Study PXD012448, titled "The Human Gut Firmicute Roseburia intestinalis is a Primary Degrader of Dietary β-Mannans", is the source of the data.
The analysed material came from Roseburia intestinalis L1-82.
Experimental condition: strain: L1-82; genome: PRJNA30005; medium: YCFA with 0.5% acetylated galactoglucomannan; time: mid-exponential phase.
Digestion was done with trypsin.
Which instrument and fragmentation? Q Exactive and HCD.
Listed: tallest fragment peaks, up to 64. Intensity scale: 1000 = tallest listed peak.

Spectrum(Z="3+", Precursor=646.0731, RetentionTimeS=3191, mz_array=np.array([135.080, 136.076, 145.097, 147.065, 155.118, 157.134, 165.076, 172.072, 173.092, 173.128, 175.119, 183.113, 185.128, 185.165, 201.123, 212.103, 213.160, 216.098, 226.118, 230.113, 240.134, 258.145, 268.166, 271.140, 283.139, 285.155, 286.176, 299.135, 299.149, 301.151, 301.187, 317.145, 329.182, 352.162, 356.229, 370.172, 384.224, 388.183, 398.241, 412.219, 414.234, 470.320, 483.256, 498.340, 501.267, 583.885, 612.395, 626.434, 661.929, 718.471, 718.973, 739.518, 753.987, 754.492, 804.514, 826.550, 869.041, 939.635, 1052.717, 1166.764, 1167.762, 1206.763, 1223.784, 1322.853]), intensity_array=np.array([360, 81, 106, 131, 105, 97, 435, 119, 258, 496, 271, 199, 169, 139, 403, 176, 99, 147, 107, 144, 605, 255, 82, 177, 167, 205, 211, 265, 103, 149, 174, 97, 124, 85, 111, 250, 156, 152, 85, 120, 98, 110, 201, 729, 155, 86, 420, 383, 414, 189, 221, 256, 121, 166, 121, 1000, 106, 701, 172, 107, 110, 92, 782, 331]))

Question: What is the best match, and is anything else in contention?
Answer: LSGATALVGNLLSIKPILR
ID confidence: very strong
Could also be: none found

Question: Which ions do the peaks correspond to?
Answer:
826.550 y7
1223.784 y11
498.340 y4
939.635 y8
240.134 b3-H2O
173.128 a2
612.395 y11^2
661.929 y12^2
201.123 b2
626.434 y5
1322.853 y12
175.119 y1
173.092 int. AT
739.518 y6
258.145 b3
718.973 y13^2 M+1
286.176 int. TAL
285.155 int. GNL
483.256 b6-H2O
183.113 b2-H2O
718.471 y13^2
271.140 int. VGN
212.103 int. GAT-H2O
301.187 a4
1052.717 y9
185.128 int. AL
754.492 y14^2 M+1
384.224 int. LVGN
501.267 b6
301.151 int. GATA
216.098 int. SGA
230.113 int. GAT
185.165 int. LV-CO
329.182 b4
804.514 y15^2
753.987 y14^2
412.219 b5-H2O
172.072 int. GN
1167.762 y10 M+1
470.320 y8^2
1166.764 y10
145.097 int. AT-CO
213.160 int. LV
157.134 int. AL-CO
317.145 int. SGAT
1206.763 y11-NH3
583.885 y10^2
398.241 int. GNLL
268.166 int. TAL-H2O

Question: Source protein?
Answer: Fatty acid-binding protein (RIL182_02368, A0AAQ2UDF5), residues 183 to 201; number of other genes with the same peptide: 1.

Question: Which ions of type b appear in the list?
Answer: b2, b3, b4 and b6.

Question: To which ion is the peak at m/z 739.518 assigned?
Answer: The peak at m/z 739.518 is y6: the last 6 residues (IKPILR), charge 1+.

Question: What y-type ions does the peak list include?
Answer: y1, y4, y5, y6, y7, y8, y9, y10, y11, y12, y13, y14 and y15.